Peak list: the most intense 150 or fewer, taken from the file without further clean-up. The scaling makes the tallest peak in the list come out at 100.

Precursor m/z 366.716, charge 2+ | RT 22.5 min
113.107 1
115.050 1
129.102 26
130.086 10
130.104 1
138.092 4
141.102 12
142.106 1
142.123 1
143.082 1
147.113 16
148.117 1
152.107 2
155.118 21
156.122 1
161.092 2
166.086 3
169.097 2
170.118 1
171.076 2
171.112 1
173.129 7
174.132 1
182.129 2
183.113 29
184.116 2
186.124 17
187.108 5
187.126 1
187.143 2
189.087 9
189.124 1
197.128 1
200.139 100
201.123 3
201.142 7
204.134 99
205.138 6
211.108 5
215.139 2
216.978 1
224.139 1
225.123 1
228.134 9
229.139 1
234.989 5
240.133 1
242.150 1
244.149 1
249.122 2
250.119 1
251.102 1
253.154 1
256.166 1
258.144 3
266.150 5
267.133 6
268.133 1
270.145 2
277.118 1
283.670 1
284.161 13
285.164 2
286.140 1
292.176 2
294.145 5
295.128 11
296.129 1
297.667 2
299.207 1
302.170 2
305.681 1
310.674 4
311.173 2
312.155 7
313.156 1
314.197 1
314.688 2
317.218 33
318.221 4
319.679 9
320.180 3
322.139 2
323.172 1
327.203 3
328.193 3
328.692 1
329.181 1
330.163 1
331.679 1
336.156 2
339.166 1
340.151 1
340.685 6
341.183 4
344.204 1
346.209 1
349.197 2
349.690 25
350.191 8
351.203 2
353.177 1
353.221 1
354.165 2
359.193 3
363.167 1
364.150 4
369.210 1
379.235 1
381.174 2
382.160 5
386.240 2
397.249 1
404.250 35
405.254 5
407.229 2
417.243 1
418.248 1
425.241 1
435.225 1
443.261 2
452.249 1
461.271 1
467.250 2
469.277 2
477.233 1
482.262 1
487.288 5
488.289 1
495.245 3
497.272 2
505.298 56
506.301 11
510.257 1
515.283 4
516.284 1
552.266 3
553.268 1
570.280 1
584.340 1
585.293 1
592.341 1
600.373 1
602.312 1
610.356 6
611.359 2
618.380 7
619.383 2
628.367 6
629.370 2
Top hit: NLTSLGK
Probability: 99%
Mods: none | Residues the ladder does not order: none
Peak assignments: [(129.102, "y1-H2O"), (130.086, "y1-NH3"), (130.104, "y1-H2O 13C"), (147.113, "y1"), (148.117, "y1 13C"), (161.092, "TS-CO internal"), (171.076, "TS-H2O internal"), (171.112, "LG internal"), (173.129, "SL-CO internal"), (174.132, "SL-CO internal 13C"), (183.113, "SL-H2O internal"), (184.116, "SL-H2O internal 13C"), (186.124, "y2-H2O"), (187.108, "y2-NH3"), (187.126, "y2-H2O 13C"), (187.143, "LT-CO internal"), (189.087, "TS internal"), (197.128, "LT-H2O internal"), (200.139, "a2"), (201.123, "SL internal"), (201.142, "a2 13C"), (204.134, "y2"), (205.138, "y2 13C"), (211.108, "b2-NH3"), (215.139, "LT internal"), (228.134, "b2"), (229.139, "b2 13C"), (240.133, "SLG-H2O internal"), (244.149, "y5-H2O^2"), (253.154, "y5^2"), (258.144, "SLG internal"), (284.161, "LTS-H2O internal"), (285.164, "LTS-H2O internal 13C"), (299.207, "y3-H2O"), (302.170, "LTS internal"), (312.155, "b3-NH3"), (313.156, "b3-NH3 13C"), (317.218, "y3"), (318.221, "y3 13C"), (329.181, "b3"), (359.193, "TSLG internal"), (386.240, "y4-H2O"), (404.250, "y4"), (405.254, "y4 13C"), (487.288, "y5-H2O"), (488.289, "y5-H2O 13C"), (505.298, "y5"), (506.301, "y5 13C"), (600.373, "y6-H2O"), (618.380, "y6"), (619.383, "y6 13C")]

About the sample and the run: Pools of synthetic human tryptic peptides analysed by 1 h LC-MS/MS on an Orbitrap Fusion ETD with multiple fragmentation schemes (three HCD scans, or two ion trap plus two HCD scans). Sample details: run type: standard. The technique used to fragment the peptides was HCD. Material: synthetic peptides.